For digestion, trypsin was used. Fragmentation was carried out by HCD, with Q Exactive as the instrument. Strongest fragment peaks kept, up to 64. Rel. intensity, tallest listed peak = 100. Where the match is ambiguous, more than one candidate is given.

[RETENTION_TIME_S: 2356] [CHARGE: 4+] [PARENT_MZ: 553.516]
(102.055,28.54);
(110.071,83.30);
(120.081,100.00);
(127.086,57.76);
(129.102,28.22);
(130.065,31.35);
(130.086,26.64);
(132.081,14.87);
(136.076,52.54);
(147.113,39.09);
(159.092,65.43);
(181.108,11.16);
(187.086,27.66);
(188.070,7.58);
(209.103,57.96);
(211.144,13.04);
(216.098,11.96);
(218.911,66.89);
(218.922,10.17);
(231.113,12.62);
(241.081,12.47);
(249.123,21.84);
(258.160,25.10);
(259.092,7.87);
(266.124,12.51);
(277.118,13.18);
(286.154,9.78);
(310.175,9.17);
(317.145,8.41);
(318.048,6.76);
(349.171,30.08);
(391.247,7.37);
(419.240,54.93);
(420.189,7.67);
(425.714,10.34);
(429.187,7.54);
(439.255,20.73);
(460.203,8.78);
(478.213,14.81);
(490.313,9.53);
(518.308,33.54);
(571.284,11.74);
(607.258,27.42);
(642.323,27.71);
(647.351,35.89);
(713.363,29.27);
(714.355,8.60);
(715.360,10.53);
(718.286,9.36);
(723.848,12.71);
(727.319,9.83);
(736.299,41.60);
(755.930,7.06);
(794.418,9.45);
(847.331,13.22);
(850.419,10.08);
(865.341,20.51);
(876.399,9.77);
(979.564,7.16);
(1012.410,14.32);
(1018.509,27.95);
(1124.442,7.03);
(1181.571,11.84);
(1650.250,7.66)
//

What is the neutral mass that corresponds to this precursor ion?
2210.035 Da [(m/z − 1.00728) × 4].

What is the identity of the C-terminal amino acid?
Lysine (K).

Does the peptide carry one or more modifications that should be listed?
None.

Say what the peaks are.
y1 147.113, y2 310.175, y5 571.284, y6 642.323, y7 713.363, y8 850.419, y8++ 425.714, y10 1018.509, y11 1181.571, y13++ 723.848, b2 286.154, y1-H2O 129.102, y1-NH3 130.086, a2 258.160, int(TNT) 317.145, int(YHQ) 429.187, imm(H) 110.071, imm(F) 120.081, imm(Y) 136.076, imm(W) 159.092

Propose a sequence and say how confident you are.
VWTNTYHQYPAHAAFGGYK
Confidence: 0.99
Apparently also in the isolation window: HAPLVEFEEEESDK (3+), giving b2 209.103, y3 349.171, b4 419.240, y4 478.213, b5 518.308, y5 607.258, b6 647.351, y6 736.299, b7 794.418, y7 865.341, y8 1012.410